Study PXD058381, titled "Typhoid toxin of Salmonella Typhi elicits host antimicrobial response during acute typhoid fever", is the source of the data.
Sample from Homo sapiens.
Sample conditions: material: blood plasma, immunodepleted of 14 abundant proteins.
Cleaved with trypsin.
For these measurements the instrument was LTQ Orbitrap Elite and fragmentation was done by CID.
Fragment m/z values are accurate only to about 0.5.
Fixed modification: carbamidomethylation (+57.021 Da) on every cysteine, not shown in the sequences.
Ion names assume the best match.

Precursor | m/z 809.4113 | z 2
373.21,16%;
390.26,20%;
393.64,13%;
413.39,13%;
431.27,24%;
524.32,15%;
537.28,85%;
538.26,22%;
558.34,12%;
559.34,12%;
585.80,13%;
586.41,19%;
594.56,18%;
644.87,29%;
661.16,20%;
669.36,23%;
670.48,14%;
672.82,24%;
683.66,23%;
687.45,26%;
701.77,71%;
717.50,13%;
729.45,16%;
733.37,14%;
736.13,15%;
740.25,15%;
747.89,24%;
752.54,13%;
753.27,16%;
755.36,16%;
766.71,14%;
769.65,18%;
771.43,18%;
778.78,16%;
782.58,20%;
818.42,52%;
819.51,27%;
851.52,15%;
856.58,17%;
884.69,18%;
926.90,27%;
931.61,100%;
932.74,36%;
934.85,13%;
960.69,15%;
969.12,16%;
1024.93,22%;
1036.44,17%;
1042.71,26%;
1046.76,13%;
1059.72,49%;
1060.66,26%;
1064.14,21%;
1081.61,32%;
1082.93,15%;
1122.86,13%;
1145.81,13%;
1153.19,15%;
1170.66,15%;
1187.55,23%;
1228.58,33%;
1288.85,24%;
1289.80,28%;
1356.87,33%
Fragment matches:
y8: 931.61
y4: 537.28
y12^2: 701.77
y7: 818.42
y9: 1059.72
y8 13C: 932.74
b12: 1356.87
b11: 1228.58
b10: 1081.61
y11^2: 644.87
y7 13C: 819.51
b6: 687.45
y9 13C: 1060.66
b4: 431.27
y11: 1288.85
b6-H2O: 669.36
y10: 1187.55
y4 13C: 538.26
y3: 390.26
b7-H2O: 782.58
y10^2: 594.56
y3-NH3: 373.21
y10-NH3: 1170.66
b4-H2O: 413.39
Proposed sequence: SELTQQLN[-17.0265]ALFQDK (70%)